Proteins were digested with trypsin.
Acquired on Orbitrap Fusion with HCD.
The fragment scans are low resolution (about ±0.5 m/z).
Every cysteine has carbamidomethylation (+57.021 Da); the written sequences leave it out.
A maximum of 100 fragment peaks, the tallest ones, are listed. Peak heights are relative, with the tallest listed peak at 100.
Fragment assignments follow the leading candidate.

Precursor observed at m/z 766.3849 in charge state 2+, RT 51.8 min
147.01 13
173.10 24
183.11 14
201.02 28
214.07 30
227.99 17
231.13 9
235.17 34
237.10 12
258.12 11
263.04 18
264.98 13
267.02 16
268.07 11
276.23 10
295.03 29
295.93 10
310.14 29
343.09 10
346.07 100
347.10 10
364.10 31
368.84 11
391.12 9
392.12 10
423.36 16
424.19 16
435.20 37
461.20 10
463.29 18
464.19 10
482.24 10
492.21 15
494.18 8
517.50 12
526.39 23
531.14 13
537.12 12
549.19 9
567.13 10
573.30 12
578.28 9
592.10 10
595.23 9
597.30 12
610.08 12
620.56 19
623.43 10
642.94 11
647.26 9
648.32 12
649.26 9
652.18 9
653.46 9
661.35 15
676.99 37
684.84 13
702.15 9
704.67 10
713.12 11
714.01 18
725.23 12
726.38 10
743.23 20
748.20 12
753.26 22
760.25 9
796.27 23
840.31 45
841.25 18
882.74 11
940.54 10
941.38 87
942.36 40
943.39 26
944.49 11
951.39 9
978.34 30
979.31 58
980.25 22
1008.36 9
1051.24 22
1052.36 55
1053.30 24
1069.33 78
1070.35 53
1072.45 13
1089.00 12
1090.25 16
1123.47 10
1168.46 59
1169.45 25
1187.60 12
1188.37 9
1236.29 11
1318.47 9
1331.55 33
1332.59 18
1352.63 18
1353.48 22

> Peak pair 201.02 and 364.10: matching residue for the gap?
The gap equals 163.08 and corresponds to tyrosine (Y), which has a residue mass of 163.06.

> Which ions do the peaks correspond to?
147.01 is y1 +K, 310.14 is y2 +Y, 537.12 is y4 +NI, 652.18 is y5 +D, 753.26 is y6 +T, 840.31 is y7 +S, 941.38 is y8 +T, 1069.33 is y9 +Q, 1168.46 is y10 +V, 1331.55 is y11 +Y, 201.02 is b2 +VT, 364.10 is b3 +Y, 463.29 is b4 +V, 1052.36 is y9-NH3, 183.11 is b2-H2O, 346.07 is b3-H2O, 573.30 is b5-H2O, 978.34 is b9-NH3, 173.10 is a2, 435.20 is a4, 841.25 is y7 isotope, 942.36 is y8 isotope, 1053.30 is y9-NH3 isotope, 1070.35 is y9 isotope, 1169.45 is y10 isotope, 1332.59 is y11 isotope

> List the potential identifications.
VTYVQTSTDNIYK
Confidence: 99%

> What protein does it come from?
Trypsin (HMPREF0389_01460, D6GTM2), residues 57 to 69.

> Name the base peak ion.
What appears at m/z 346.07 is b3-H2O, namely the first 3 residues (VTY), charge 1+ after loss of water.

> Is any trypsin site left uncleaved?
It has none.